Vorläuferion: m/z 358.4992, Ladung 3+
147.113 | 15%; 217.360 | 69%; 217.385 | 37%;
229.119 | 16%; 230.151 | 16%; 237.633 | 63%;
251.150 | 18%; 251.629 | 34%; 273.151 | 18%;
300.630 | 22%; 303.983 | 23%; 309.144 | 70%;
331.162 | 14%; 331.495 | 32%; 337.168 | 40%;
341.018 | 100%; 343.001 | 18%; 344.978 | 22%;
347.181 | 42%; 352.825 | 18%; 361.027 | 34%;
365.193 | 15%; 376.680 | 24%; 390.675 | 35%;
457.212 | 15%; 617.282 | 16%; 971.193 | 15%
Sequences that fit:
1. HLNHDYM[Oxidation]K, very strong, 99%
Calculated mass: 1072.4760 Da
Mass error: -0.2 ppm
Intensity explained: 42%
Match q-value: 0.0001
Order not fixed by the main ion series: H1-L2
Peak identities:
147.113	y1
230.151	y2-64
251.150	b2
251.629	b4^2
300.630	b5-17^2
309.144	b5^2
337.168	precursor-64^3
347.181	b3-18
352.825	precursor-17^3
365.193	b3
390.675	b6^2
457.212	y3
617.282	b5

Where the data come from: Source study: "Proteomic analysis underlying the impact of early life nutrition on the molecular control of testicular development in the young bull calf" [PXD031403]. The material is from Bos taurus. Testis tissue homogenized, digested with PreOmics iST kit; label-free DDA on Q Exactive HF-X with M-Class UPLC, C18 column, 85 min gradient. Sample conditions: material: testes parenchyma. Digestion enzyme: trypsin. Note that fragmentation was by HCD.